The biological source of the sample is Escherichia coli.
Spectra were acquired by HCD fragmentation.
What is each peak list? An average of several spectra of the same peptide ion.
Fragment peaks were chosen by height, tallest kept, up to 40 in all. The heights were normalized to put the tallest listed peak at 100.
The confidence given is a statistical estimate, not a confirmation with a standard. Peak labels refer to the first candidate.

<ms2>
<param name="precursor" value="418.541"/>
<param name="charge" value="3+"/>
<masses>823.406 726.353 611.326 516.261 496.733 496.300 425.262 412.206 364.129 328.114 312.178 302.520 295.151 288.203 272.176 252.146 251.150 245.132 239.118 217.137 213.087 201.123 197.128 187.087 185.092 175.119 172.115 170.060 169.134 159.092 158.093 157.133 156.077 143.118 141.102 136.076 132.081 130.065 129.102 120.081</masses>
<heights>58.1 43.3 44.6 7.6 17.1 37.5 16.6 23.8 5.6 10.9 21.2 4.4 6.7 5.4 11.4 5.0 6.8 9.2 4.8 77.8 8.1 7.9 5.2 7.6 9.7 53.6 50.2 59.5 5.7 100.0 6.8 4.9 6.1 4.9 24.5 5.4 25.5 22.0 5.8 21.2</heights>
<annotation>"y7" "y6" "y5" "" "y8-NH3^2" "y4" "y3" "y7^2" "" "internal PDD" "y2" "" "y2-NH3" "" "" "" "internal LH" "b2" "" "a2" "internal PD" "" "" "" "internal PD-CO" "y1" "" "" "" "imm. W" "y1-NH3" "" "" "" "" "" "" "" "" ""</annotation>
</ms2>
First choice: MLWPDDALHR [99%]
PTMs: none
Formula: C56H84N16O15S
Calculated mass: 1252.6023 Da
Explained intensity: 65%
Bonds covered: 8 of 9
Order not shown by the fragments: M1-L2